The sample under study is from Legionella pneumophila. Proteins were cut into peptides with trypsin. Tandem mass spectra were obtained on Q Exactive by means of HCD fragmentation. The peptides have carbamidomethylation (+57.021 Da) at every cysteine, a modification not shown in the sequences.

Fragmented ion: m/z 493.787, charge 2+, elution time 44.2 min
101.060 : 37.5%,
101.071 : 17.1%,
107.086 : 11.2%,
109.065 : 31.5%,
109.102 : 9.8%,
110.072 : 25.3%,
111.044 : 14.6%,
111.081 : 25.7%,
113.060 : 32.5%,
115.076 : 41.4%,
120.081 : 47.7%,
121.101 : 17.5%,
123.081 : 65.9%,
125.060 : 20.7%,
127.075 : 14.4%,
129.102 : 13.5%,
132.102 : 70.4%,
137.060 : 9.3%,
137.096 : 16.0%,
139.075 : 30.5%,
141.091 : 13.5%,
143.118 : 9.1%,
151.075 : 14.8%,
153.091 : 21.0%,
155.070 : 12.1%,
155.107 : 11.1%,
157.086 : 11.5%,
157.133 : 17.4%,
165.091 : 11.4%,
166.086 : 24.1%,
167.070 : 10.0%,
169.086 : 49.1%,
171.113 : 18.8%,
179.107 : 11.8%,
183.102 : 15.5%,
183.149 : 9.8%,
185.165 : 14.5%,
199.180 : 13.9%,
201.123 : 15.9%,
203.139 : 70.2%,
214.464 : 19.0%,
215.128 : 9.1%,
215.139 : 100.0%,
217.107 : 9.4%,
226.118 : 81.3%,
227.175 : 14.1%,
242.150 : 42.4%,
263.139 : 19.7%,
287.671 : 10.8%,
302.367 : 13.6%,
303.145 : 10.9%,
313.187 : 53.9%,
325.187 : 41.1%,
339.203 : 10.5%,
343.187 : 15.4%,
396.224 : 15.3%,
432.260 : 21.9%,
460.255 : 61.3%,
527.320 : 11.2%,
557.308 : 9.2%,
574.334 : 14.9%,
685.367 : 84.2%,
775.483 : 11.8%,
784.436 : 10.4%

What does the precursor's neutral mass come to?
The value is 985.559 Da, the product of (m/z − 1.00728) and 2.

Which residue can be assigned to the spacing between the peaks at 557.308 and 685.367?
Here the gap is 128.059, a match for glutamine (Q) with its residue mass of 128.059.

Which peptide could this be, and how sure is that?
LQAFPQVAL (prob. 99%)

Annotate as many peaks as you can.
685.367 b6; 132.102 y1; 203.139 y2; 460.255 b4; 313.187 b3; 120.081 immonium F; 242.150 b2; 325.187 PQV internal; 432.260 a4; 101.071 immonium Q; 396.224 PQVA internal; 527.320 y5; 784.436 b7; 557.308 b5

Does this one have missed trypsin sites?
Zero.

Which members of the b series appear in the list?
b2, b3, b4, b5, b6 and b7.

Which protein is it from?
Cell division protein FtsX (ftsX, A0A4Q5N9A1), residues 151 to 159 (shared; other genes: 1).

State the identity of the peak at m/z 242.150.
m/z 242.150 is due to b2, that is, the first 2 residues (LQ), charge 1+.